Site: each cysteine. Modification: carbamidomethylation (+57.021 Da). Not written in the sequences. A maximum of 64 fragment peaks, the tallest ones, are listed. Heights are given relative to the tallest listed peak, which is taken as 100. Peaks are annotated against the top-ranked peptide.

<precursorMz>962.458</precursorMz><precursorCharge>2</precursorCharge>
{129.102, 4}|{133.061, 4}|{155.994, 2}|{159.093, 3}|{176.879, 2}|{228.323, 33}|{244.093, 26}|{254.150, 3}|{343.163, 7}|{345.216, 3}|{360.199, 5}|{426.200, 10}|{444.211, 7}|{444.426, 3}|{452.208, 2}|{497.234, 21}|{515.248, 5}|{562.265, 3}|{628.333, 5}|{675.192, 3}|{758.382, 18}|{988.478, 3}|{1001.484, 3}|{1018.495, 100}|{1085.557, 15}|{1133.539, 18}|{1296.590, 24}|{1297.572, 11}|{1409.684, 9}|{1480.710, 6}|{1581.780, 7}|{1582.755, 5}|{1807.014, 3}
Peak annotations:
y3 +NAR	360.199
y5 +SD	562.265
y7 +PV	758.382
y9 +PY	1018.495
y10 +D	1133.539
y11 +Y	1296.590
y12 +I	1409.684
y13 +A	1480.710
y14 +T	1581.780
b2 +DQ	244.093
b3 +V	343.163
b4 +T	444.211
b5 +A	515.248
b6 +I	628.333
y9-17	1001.484
b4-18	426.200
b5-18	497.234
Likeliest peptide: DQVTAIYDPYPVSDNAR - 99%
Mods: none; Molecular formula: C84H126N22O30; Share of listed intensity explained: 73%; Source protein: Colicin I receptor (cirA, A0AAX2J524); Precursor neutral mass: 1922.901 Da

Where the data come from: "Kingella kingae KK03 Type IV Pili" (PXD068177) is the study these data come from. The sample under study is from Kingella kingae PYKK081. Conditions of this sample: strain: KK03; genotype: wild type; material: purified type IV pili; medium: chocolate agar. Digestion of the proteins employed trypsin. Source instrument: Orbitrap Exploris 480.